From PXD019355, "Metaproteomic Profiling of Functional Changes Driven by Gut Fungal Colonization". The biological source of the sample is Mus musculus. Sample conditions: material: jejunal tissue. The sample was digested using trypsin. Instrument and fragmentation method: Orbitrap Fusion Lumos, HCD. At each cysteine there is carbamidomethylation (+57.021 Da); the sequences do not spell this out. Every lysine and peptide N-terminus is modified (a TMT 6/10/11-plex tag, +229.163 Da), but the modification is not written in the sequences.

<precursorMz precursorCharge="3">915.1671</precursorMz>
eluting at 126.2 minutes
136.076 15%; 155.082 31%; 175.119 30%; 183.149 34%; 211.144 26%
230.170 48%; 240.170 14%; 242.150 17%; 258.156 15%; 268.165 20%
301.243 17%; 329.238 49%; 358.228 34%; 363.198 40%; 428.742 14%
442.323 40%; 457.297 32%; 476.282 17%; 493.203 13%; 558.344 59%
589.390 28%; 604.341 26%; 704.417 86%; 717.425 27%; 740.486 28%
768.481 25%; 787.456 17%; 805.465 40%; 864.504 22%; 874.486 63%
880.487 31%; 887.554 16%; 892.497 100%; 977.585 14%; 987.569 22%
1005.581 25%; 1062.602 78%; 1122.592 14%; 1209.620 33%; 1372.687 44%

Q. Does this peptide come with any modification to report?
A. No, none to report.

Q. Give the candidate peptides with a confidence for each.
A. VLFDTSIGPLVYSNQYLQISTR
Probability correct: 99%
Alternatives: -

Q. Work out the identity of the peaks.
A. 892.497 b6, 704.417 b4, 1062.602 b8, 874.486 b6-H2O, 329.238 b1, 230.170 tag ion, 1372.687 y11, 442.323 b2, 805.465 b5, 363.198 y3, 183.149 PL-CO internal, 1209.620 y10, 880.487 y7, 155.082 GP internal, 175.119 y1, 589.390 b3, 717.425 y6, 604.341 y5, 211.144 PL internal, 1005.581 b7, 987.569 b7-H2O, 864.504 a6, 268.165 IGP internal, 301.243 a1, 787.456 b5-H2O, 476.282 y4, 242.150 LQ internal, 258.156 y2-H2O, 136.076 immonium Y, 1122.592 y9, 977.585 a7, 493.203 YSNQ internal

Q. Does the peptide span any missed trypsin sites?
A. It has none.

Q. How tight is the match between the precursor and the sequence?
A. The calculated value is m/z 915.1671, and the resulting error is 0.0 ppm.